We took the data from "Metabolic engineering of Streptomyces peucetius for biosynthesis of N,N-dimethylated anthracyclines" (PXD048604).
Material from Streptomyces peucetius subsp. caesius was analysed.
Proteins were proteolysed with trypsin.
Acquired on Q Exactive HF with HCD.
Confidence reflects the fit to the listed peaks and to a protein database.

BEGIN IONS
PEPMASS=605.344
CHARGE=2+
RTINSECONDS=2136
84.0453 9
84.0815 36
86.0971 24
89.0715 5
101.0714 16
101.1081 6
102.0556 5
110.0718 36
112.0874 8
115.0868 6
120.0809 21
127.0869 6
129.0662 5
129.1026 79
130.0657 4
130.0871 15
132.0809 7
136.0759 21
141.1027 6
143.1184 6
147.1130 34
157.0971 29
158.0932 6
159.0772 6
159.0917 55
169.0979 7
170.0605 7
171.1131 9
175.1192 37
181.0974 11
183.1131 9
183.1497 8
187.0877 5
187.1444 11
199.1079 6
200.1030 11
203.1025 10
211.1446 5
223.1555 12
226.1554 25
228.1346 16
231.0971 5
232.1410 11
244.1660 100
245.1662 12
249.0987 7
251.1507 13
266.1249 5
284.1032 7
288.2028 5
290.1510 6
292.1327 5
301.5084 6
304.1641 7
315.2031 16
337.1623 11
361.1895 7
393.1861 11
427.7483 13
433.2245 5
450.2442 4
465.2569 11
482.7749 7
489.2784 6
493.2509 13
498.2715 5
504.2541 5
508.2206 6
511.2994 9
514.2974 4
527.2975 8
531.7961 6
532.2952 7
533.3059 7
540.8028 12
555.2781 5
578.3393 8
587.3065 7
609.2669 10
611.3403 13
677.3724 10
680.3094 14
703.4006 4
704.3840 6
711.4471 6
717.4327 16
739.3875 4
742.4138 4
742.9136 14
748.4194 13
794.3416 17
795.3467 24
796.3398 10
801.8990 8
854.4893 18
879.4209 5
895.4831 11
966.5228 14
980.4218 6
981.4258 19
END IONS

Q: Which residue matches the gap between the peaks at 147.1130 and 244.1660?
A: Taking the difference yields 97.0530, in agreement with proline (P), residue mass 97.0528.

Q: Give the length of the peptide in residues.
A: It contains 12 residues.

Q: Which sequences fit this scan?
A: GVAQHIAAFAPK
Confidence: 99%

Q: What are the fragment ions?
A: y2 244.1660 | a2 129.1026 | imm H 110.0718 | imm K-NH3 84.0815 | y1 147.1130 | b2 157.0971 | y2-H2O 226.1554 | imm L/I 86.0971 | imm F 120.0809 | y8 854.4893 | y3 315.2031 | y7 717.4327 | b3 228.1346 | imm Q 101.0714 | y1-NH3 130.0871 | b10 966.5228 | y8 2+ 427.7483 | b8 748.4194 | b5 493.2509 | b9 895.4831 | internal AQH 337.1623 | a5 465.2569 | b7 677.3724 | imm Q-NH3 84.0453 | y10 2+ 527.2975 | internal AAFA 361.1895 | y5 533.3059 | b11 2+ 532.2952 | internal AAF 290.1510 | imm K 101.1081 | internal AQHI 450.2442

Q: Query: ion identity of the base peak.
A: m/z 244.1660 is assigned as y2, that is, the last 2 residues (PK), charge 1+.

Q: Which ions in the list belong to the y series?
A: y1, y2, y3, y5, y7, y8 and y10.